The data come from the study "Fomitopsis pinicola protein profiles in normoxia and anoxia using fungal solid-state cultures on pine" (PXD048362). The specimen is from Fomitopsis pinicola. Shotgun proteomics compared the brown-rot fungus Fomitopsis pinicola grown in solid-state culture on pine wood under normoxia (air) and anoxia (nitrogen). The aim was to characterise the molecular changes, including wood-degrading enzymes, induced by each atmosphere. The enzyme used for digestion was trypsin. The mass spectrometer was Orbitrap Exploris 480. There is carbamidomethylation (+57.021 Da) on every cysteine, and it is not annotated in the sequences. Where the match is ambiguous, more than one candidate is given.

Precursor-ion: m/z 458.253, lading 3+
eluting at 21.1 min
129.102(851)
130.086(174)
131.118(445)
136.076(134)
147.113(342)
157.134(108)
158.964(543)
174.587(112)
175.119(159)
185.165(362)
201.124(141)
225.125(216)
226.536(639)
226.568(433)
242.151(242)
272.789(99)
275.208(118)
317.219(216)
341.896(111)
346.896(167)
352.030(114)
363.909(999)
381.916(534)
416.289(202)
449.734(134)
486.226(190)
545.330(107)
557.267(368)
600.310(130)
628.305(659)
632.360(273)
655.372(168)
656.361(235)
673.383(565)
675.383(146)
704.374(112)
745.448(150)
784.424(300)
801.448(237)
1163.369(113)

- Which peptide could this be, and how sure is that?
  ERAEAAIEDLKK (98%)

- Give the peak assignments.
  147.113 (y1) | 275.208 (y2) | 632.360 (y5) | 745.448 (y6) | 486.226 (b4) | 557.267 (b5) | 628.305 (b6) | 129.102 (y1-18) | 130.086 (y1-17) | 600.310 (a6)
Likely also present: LQQEVGIK [z=2] - 242.151 (b2) | 317.219 (y3) | 416.289 (y4) | 545.330 (y5) | 673.383 (y6) | 801.448 (y7)